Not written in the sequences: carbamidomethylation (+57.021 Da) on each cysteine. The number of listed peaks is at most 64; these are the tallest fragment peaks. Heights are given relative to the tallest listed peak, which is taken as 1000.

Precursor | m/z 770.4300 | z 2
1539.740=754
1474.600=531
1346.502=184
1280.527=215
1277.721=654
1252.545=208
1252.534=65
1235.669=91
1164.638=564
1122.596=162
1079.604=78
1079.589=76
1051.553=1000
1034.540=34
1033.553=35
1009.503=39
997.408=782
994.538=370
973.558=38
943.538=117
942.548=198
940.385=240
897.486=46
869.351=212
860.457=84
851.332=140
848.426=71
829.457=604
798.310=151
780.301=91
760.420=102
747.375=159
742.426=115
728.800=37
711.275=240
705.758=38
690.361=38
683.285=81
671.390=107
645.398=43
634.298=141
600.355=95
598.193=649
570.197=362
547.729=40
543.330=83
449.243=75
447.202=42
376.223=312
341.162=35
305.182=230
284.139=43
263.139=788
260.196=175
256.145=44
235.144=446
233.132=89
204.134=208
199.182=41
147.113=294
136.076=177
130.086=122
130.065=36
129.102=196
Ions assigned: 147.113 y(1) +K; 204.134 y(2) +G; 305.182 y(3) +T; 645.398 y(6) +NLL; 760.420 y(7) +D; 897.486 y(8) +H; 449.243 y(8)^2; 994.538 y(9) +P; 1051.553 y(10) +G; 1164.638 y(11) +L; 1277.721 y(12) +L; 263.139 b(2) +YV; 376.223 b(3) +L; 1009.503 b(9); 1122.596 b(10) +L; 1235.669 b(11) +L; 129.102 y(1)-18; 130.086 y(1)-17; 235.144 a(2); 690.361 int PHDNLL; 136.076 immonium Y
Shortlist:
1. YVLLGPHDNLLTGK (99%)
Mods: none | Molecular formula: C71H114N18O20 | Mass error: -0.1 ppm | Cleavages seen: 12 of 13 | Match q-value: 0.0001 | From protein: Zinc phosphodiesterase ELAC protein 2 (LOC113492130, A0A7E5VAF5) | Residues: 190-203 | Observed mass: 1538.845 Da | Residues whose order the peaks leave open: Y1-V2

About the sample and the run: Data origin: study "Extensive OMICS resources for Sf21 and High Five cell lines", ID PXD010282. Species in the dataset: Spodoptera frugiperda and Trichoplusia ni. Recorded for this sample: strain: High Five; material: cells; extract: tryptic peptides, high pH reversed-phase prefractionated; method: MaxQuant Andromeda peak list, HCD FTMS. Proteolysis: trypsin. Peaks come from MaxQuant's processed lists, in which most multiply charged fragments are given as 1+.